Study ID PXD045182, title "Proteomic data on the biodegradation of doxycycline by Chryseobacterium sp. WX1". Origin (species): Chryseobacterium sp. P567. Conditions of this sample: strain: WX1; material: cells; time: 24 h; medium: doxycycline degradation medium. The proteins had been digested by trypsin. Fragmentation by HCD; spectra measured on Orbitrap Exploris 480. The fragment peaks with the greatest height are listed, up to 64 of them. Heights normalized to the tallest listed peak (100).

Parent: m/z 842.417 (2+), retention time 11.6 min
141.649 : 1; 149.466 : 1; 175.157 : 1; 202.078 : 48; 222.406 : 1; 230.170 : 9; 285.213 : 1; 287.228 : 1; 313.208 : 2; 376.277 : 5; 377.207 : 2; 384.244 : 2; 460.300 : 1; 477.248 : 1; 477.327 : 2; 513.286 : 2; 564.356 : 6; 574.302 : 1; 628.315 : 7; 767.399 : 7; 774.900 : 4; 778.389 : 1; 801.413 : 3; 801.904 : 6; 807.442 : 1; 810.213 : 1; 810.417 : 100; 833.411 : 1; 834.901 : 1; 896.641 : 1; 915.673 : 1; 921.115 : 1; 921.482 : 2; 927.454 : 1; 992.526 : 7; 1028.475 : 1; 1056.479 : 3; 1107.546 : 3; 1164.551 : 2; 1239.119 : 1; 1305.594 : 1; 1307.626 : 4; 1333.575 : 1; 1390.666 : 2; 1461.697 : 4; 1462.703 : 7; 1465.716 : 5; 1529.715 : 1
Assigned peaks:
  376.28 y1
  477.33 y2
  564.36 y3
  807.44 y5
  921.48 y6
  992.53 y7
  1107.55 y8
  1307.63 y10
  377.21 b1
  460.30 y2-NH3
  384.24 b2-CH4SO
  513.29 b3-CH4SO
  628.32 b4-CH4SO
  1056.48 b8-CH4SO
  810.42 precursor-CH4SO^2+
  833.41 precursor-H2O^2+
  230.17 whole tag
Peptide: (tmt)-M(ox)AEDANNESTK(tmt)
ID confidence: high
Modified residues: a TMT 6/10/11-plex tag on the N-terminus, oxidation on M1 and a TMT 6/10/11-plex tag on K11; Formula: C62[13C]8H116N16[15N]2O27S; Theoretical neutral mass: 1682.8187 Da; Cleavages seen: 8 of 10; Order not fixed by the main ion series: A2-E3, N7-E8